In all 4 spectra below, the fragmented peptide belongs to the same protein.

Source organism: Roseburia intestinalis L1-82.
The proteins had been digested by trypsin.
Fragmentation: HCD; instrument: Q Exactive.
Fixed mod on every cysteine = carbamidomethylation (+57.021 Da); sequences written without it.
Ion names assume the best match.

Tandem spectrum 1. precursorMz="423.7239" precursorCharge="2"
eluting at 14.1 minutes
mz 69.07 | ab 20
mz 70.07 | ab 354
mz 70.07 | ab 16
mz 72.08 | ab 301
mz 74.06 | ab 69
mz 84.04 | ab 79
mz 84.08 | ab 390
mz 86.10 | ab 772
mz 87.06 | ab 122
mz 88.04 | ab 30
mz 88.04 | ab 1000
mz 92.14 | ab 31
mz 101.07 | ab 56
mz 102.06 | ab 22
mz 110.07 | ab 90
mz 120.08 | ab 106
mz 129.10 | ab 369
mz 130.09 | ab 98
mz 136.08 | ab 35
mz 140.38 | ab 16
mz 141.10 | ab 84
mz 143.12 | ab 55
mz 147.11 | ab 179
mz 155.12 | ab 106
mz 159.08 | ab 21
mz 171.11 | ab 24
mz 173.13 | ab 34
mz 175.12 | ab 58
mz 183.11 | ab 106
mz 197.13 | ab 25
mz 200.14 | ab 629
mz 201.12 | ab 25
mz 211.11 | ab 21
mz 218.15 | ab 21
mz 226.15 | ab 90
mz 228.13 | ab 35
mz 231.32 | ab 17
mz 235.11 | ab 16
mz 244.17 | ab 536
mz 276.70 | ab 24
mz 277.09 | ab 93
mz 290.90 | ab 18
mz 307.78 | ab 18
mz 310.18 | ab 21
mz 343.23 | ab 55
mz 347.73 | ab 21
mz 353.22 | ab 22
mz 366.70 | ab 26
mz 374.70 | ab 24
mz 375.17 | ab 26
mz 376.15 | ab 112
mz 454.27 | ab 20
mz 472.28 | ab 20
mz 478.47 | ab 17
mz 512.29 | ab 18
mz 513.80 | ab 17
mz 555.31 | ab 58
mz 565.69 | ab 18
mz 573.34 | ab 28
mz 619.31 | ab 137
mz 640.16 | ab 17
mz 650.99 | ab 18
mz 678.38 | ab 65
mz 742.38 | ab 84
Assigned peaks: {"147.11": "y1 +K", "244.17": "y2 +P", "343.23": "y3 +V", "472.28": "y4 +E", "619.31": "y5 +M[+15.9949]", "366.70": "y6++ +I", "228.13": "b2 +NI", "375.17": "b3 +M[+15.9949]", "129.10": "y1-H2O", "130.09": "y1-NH3", "226.15": "y2-H2O", "454.27": "y4-H2O", "555.31": "y5-CH4SO", "211.11": "b2-NH3", "87.06": "a1", "200.14": "a2", "197.13": "int(VP)", "277.09": "int(M[+15.9949]E)", "376.15": "int(M[+15.9949]EV)", "70.07": "immonium P", "72.08": "immonium V", "84.04": "immonium E-H2O", "84.08": "immonium K-NH3", "86.10": "immonium L/I", "102.06": "immonium E"}
Peptide: NIM[+15.9949]EVPK - very strong

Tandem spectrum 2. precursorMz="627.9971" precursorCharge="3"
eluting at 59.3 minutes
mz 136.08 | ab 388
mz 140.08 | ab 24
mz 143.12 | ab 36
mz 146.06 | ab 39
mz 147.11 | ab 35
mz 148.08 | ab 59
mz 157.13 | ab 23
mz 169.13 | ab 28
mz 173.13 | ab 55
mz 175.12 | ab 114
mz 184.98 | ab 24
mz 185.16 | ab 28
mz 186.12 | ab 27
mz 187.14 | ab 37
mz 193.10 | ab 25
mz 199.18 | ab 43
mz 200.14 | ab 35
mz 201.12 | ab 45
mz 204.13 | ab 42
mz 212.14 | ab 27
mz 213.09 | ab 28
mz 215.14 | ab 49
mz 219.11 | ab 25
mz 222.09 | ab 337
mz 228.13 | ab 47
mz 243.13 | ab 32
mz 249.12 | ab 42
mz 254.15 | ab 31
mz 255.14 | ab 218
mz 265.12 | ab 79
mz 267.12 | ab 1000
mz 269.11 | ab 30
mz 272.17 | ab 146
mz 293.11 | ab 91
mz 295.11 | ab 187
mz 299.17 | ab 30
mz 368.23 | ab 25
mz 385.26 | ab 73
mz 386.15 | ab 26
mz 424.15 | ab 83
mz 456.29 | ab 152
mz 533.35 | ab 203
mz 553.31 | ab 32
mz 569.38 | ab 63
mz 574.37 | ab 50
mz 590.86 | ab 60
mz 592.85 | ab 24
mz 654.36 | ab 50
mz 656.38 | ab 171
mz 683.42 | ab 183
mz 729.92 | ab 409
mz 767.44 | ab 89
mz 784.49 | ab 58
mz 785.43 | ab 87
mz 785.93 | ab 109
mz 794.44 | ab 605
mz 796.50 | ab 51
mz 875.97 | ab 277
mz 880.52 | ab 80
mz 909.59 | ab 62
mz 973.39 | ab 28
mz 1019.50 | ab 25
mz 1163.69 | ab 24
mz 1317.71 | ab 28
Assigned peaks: {"175.12": "y1 +R", "272.17": "y2 +P", "385.26": "y3 +L", "456.29": "y4 +A", "569.38": "y5 +L", "683.42": "y6 +N", "796.50": "y7 +I", "909.59": "y8 +L", "533.35": "y9++ +R", "590.86": "y10++ +D", "656.38": "y11++ +M", "729.92": "y12++ +F", "794.44": "y13++ +E", "875.97": "y14++ +Y", "295.11": "b2 +MY", "424.15": "b3 +E", "973.39": "b7", "255.14": "y2-NH3", "368.23": "y3-NH3", "1163.69": "y10-NH3", "785.43": "y13-H2O++", "267.12": "a2", "200.14": "int(IN-CO)", "228.13": "int(IN)", "265.12": "int(YE-CO)", "293.11": "int(YE)", "299.17": "int(NLA)", "136.08": "immonium Y", "785.93": "y13-H2O++ M+1"}
Peptide: MYEFMDRLINLALPR - very strong

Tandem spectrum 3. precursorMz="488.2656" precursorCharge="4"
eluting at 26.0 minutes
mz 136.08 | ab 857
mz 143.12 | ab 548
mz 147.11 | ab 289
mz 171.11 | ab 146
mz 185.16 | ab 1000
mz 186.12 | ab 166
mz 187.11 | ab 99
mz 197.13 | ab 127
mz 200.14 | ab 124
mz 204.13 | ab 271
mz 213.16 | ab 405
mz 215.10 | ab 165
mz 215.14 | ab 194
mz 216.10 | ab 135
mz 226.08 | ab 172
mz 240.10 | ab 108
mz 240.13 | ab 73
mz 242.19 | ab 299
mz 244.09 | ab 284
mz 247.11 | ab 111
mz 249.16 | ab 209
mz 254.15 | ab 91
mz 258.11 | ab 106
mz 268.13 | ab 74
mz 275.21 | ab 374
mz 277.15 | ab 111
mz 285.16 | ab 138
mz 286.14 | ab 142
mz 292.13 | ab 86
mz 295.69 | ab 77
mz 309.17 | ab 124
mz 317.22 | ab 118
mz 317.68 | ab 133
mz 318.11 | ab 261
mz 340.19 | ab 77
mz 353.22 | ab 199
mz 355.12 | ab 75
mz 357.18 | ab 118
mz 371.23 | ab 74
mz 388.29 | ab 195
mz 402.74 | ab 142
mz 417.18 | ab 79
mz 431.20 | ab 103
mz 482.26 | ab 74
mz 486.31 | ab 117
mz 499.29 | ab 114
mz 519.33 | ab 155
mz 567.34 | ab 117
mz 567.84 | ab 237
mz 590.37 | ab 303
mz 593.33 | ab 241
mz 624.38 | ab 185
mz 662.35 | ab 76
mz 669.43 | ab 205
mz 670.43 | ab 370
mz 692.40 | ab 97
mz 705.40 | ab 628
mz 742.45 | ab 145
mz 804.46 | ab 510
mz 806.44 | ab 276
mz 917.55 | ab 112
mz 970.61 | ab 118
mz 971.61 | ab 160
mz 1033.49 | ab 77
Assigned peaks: {"147.11": "y1 +K", "275.21": "y2 +K", "388.29": "y3 +I", "519.33": "y4 +M", "590.37": "y5 +A", "295.69": "y5++", "705.40": "y6 +D", "804.46": "y7 +V", "402.74": "y7++", "917.55": "y8 +I", "242.19": "b2 +LK", "371.23": "b3 +E", "499.29": "b4 +Q", "662.35": "b5 +Y", "1033.49": "b8 +QNE", "353.22": "b3-H2O", "482.26": "b4-NH3", "286.14": "int(VDA)", "318.11": "int(DAM)", "357.18": "int(NEI)", "417.18": "int(VDAM)", "431.20": "int(DAMI)", "136.08": "immonium Y"}
Peptide: LKEQYQNEIVDAMIKK - very strong
Further peaks fit a co-eluting peptide: GINVSM[+15.9949]VLK (2+, m/z 488.78): b2 171.11, b3 285.16, y5 593.33, y6 692.40, y7 806.44

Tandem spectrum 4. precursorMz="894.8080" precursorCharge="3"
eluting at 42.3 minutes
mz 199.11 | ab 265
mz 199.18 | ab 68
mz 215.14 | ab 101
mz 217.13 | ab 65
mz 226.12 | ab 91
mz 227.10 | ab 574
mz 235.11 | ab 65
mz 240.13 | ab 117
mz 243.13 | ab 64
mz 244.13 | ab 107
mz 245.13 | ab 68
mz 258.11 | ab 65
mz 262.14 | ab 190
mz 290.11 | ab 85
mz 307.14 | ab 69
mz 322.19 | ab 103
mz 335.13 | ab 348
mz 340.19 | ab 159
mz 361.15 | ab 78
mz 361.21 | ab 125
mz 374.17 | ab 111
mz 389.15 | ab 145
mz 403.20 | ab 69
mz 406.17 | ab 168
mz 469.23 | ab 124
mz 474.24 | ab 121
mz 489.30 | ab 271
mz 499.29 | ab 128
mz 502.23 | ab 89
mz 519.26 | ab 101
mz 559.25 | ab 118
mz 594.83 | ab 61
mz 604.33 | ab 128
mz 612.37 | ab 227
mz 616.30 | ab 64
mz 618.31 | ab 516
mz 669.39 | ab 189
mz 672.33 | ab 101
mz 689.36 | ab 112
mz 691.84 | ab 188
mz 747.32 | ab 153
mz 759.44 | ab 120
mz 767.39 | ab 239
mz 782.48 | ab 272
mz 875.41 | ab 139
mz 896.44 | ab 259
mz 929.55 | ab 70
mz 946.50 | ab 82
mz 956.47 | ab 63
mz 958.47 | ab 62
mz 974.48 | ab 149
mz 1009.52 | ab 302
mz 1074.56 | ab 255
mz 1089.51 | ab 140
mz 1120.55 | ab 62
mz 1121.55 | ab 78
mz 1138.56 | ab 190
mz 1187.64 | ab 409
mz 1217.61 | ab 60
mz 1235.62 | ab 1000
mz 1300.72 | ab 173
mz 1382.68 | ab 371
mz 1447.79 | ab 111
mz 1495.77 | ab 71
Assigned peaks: {"262.14": "y2 +DK", "361.21": "y3 +V", "489.30": "y4 +K", "604.33": "y5 +D", "767.39": "y6 +Y", "896.44": "y7 +E", "1009.52": "y8 +I", "1138.56": "y9 +E", "1235.62": "y10 +P", "618.31": "y10++", "1382.68": "y11 +F", "691.84": "y11++", "1495.77": "y12 +I", "335.13": "b3 +GNY", "406.17": "b4 +A", "519.26": "b5 +L", "689.36": "b7 +GI", "946.50": "b9 +KE", "1074.56": "b10 +Q", "1187.64": "b11 +L", "1300.72": "b12 +I", "1447.79": "b13 +F", "244.13": "y2-H2O", "1120.55": "y9-H2O", "1217.61": "y10-H2O", "389.15": "b4-NH3", "502.23": "b5-NH3", "559.25": "b6-NH3", "672.33": "b7-NH3", "307.14": "a3", "199.11": "int(PE-CO)", "215.14": "int(EI-CO)", "217.13": "int(FP-CO)", "227.10": "int(PE)", "235.11": "int(YA)", "243.13": "int(EI)", "245.13": "int(FP)", "258.11": "int(EQ)", "340.19": "int(PEI)", "374.17": "int(FPE)", "469.23": "int(PEIE)", "499.29": "int(IKEQ)", "747.32": "int(PEIEYD)", "1121.55": "y9-H2O M+1"}
Peptide: GNYALGIKEQLIFPEIEYDKVDK - very strong

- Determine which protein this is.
  Large ribosomal subunit protein uL5 (rplE, C7GCZ3).

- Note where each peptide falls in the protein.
  LKEQYQNEIVDAMIKK (4-19), NIMEVPK (24-30), MYEFMDRLINLALPR (96-110), GNYALGIKEQLIFPEIEYDKVDK (126-148).

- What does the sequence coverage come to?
  34% coverage, from 61 of 179 residues.